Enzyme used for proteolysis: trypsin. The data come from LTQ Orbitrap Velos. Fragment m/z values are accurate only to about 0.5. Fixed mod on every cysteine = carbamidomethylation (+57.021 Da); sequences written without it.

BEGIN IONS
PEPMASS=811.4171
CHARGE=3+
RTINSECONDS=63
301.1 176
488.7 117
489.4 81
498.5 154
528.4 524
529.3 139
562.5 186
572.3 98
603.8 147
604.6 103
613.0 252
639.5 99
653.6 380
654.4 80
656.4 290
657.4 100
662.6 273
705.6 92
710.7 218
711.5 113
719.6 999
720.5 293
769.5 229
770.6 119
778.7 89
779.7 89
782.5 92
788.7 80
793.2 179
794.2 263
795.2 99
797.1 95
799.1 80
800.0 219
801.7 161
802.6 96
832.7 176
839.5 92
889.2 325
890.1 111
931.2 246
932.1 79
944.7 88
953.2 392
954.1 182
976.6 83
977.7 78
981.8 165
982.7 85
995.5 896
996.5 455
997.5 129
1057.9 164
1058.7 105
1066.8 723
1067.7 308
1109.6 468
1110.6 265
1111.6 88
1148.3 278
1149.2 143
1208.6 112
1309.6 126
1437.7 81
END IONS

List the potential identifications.
1. HYGLTPLGHFTVNPEIQPGAQR (prob. 99%)

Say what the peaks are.
719.6 b13²⁺ | 995.5 y9 | 1066.8 y20²⁺ | 528.4 y5 | 1109.6 y10 | 996.5 y9 13C | 953.2 b17²⁺ | 653.6 b12-H2O²⁺ | 889.2 b16²⁺ | 656.4 y6 | 1148.3 y21²⁺ | 662.6 b12²⁺ | 1110.6 y10 13C | 613.0 b11²⁺ | 931.2 y17²⁺ | 769.5 y7 | 562.5 b10²⁺ | 301.1 b2 | 832.7 b15²⁺ | 981.8 y18²⁺ | 498.5 y9²⁺ | 603.8 b11-H2O²⁺ | 529.3 y5 13C | 1309.6 y12 | 770.6 y7 13C | 1208.6 y11 | 657.4 y6 13C | 572.3 b5 | 839.5 b8 | 782.5 b7 | 976.6 b9 | 1437.7 b13 | 788.7 y14-H2O²⁺

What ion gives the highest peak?
The ion at m/z 719.6 is b13²⁺, corresponding to the first 13 residues (HYGLTPLGHFTVN), charge 2+.

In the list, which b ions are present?
b2, b5, b7, b8, b9, b10, b11, b12, b13, b15, b16 and b17.

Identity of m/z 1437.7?
m/z 1437.7 is labelled b13, which refers to the first 13 residues (HYGLTPLGHFTVN), charge 1+.